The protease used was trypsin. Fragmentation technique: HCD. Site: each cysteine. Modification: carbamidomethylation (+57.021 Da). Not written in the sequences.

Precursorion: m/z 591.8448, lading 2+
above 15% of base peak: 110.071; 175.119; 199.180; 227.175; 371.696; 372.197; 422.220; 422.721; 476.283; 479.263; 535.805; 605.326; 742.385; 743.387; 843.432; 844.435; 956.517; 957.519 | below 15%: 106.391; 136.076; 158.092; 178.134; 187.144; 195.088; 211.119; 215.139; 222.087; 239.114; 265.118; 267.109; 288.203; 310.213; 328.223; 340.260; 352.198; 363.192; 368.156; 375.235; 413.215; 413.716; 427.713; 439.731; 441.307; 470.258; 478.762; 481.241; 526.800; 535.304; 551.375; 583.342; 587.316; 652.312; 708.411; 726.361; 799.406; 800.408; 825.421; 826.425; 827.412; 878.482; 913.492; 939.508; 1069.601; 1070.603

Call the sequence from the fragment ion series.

The precursor's neutral mass is 1181.675 Da, given m/z 591.8448 and charge 2+.

y ions: C-terminus first, starting mass water plus a proton (19.018):
y1 175.119: +156.101 = R
y2 288.203: +113.084 = L/I
y3 375.235: +87.032 = S
y4 476.283: +101.048 = T
y5 605.326: +129.043 = E
y6 742.385: +137.059 = H
y7 843.432: +101.047 = T
y8 956.517: +113.085 = L/I
y9 1069.601: +113.084 = L/I
Remaining mass between the last y ion and MH+: 113.08 = L/I

b ions: N-terminus first, starting mass one proton (1.007):
b2 227.175: +226.168 = tentatively L/I + L/I
b3 340.260: +113.085 = L/I
b4 441.307: +101.047 = T

LLLTHETSIR is the matched peptide, and its calculated mass is 1181.677 Da. The ladders do not distinguish L from I.

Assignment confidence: confident
Fragment assignments: 175.119: y1 | 288.203: y2 | 375.235: y3 | 476.283: y4 | 605.326: y5 | 742.385: y6 | 371.696: y6²⁺ | 843.432: y7 | 422.220: y7²⁺ | 956.517: y8 | 478.762: y8²⁺ | 1069.601: y9 | 535.304: y9²⁺ | 227.175: b2 | 340.260: b3 | 441.307: b4 | 158.092: y1-NH3 | 587.316: y5-H2O | 825.421: y7-H2O | 413.215: y7-H2O²⁺ | 199.180: a2 | 187.144: internal LT-CO | 211.119: internal TH-CO | 215.139: internal LT | 239.114: internal TH | 267.109: internal HE | 310.213: internal LLT-H2O | 328.223: internal LLT | 352.198: internal LTH | 368.156: internal THE | 481.241: internal LTHE | 110.071: imm(H)